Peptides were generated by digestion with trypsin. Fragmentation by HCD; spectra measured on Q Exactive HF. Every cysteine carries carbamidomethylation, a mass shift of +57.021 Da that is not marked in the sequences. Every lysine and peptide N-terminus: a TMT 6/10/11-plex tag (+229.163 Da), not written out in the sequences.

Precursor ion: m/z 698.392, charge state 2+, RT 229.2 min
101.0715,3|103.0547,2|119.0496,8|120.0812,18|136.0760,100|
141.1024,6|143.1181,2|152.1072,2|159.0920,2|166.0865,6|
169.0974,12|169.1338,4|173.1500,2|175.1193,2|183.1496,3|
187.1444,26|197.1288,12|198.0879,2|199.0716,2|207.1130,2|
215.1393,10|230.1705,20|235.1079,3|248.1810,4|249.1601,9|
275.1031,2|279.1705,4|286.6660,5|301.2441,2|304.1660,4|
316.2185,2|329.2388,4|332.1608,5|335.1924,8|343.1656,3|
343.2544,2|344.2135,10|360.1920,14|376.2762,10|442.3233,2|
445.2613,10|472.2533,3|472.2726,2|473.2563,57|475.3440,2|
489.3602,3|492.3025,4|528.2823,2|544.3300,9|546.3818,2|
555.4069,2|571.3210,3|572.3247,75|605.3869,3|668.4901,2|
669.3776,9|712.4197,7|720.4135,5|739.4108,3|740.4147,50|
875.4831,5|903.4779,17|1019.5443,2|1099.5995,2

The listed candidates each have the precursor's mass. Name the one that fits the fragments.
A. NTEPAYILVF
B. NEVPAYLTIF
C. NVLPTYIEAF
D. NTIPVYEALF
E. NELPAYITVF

Final answer: B, NEVPAYLTIF.

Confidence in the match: 0.99
Fragment matches: 120.0812 = imm. F, 136.0760 = imm. Y, 141.1024 = internal PA-CO, 166.0865 = y1, 169.0974 = internal PA, 169.1338 = internal VP-CO, 187.1444 = internal LT-CO, 197.1288 = internal VP, 207.1130 = internal AY-CO, 215.1393 = internal LT, 230.1705 = tag ion, 235.1079 = internal AY, 279.1705 = y2, 316.2185 = a1, 332.1608 = internal PAY, 344.2135 = b1, 445.2613 = a2, 473.2563 = b2, 544.3300 = a3, 572.3247 = b3, 669.3776 = b4, 712.4197 = a5, 740.4147 = b5, 875.4831 = a6, 903.4779 = b6, 1099.5995 = b8-H2O